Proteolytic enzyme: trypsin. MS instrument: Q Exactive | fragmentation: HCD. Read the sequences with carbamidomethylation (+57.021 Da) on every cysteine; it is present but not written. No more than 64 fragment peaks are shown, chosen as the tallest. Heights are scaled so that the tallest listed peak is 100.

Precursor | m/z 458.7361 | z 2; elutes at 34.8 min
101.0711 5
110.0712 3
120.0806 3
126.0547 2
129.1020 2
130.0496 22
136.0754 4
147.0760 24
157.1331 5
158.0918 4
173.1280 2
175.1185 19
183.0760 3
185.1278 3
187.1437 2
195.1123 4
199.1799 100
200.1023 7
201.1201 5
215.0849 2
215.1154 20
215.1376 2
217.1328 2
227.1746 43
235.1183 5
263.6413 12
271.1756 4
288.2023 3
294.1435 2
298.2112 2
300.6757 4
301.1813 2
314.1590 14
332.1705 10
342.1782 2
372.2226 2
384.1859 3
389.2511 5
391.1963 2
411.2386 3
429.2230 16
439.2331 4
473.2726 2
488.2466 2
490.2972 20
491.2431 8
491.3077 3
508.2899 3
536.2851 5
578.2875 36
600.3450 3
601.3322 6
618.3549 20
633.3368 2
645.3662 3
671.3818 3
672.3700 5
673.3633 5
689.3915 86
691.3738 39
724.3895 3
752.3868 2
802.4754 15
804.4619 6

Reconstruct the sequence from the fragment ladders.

The precursor at m/z 458.7361, charge 2+, has a neutral mass of 915.458 Da.

The y ladder begins at 19.018 (water plus a proton) and is read from the C-terminus:
y1 147.0760: +128.0582 = Q
y2 294.1435: +147.0675 = F
y3 391.1963: +97.0528 = P
y4 488.2466: +97.0503 = P
Remaining mass between the last y ion and MH+: 428.22 = an unassigned stretch

Stepping through the b ions from the N-terminus, beginning from a proton (1.007):
b2 235.1183: +234.1110 = a gap that could be A + Y, or F + S, or H + P
b3 332.1705: +97.0522 = P
b4 429.2230: +97.0525 = P

Combined: [234.1110 Da]PPPPFQ. These steps give only the mass of each gap.

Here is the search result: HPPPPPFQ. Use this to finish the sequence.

HP weighs 234.112, for the gap of 234.1110.
Whole peptide: calculated 915.460 Da, measured 915.458.

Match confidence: almost certain
Peak identities: 147.0760 is y1; 294.1435 is y2; 391.1963 is y3; 488.2466 is y4; 235.1183 is b2; 332.1705 is b3; 429.2230 is b4; 215.1154 is b4++; 263.6413 is b5++; 130.0496 is y1-NH3; 314.1590 is b3-H2O; 752.3868 is b7-H2O; 342.1782 is internal-PPF; 439.2331 is internal-PPPF; 536.2851 is internal-PPPPF; 633.3368 is internal-PPPPPF; 101.0711 is Imm-Q; 110.0712 is Imm-H; 120.0806 is Imm-F